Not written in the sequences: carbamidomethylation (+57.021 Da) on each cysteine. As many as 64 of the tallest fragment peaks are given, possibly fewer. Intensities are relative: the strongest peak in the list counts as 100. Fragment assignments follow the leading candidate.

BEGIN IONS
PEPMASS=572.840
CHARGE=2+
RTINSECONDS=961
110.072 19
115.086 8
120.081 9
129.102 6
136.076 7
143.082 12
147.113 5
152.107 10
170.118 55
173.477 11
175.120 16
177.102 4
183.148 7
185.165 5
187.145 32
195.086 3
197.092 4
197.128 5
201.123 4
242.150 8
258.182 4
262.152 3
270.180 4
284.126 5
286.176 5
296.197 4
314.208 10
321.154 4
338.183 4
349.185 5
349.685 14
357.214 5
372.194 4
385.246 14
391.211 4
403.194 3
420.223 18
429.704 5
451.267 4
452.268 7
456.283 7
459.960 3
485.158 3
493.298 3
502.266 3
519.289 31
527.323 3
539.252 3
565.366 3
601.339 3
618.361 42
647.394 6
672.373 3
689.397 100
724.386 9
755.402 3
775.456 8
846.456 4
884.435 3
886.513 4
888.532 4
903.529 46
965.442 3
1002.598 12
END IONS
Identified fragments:
y(1)	175.120
y(2)	262.152
y(3)	349.185
y(4)	420.223
y(5)	519.289
y(6)	618.361
y(7)	689.397
y(8)	903.529
y(8) 2+	452.268
y(9)	1002.598
b(2)	143.082
b(3)	242.150
b(4)	456.283
b(5)	527.323
y(4)-NH3	403.194
y(5)-NH3	502.266
y(6)-NH3	601.339
y(7)-NH3	672.373
a(2)	115.086
int K(+86.04)A-CO	258.182
int AVV	270.180
int K(+86.04)A	286.176
int VK(+86.04)	314.208
int VVAS	357.214
int AVK(+86.04)	385.246
Best match: AAVK(+86.04)AVVASSR
Confidence: 90%
Other possibilities: none
Monoisotopic mass: 1143.6612 Da
Matched intensity: 56%
Cleavages seen: 9 of 10
Protein: Calcium/calmodulin-dependent protein kinase type IV (Camk4, P08414)
Location: 324-334
Species: Mus musculus
Stretches of unproven order: none

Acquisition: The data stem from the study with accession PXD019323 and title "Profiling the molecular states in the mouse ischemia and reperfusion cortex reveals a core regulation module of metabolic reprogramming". Sample organism: Mus musculus. Digestion: trypsin. Acquisition details: instrument Q Exactive Plus, fragmentation HCD.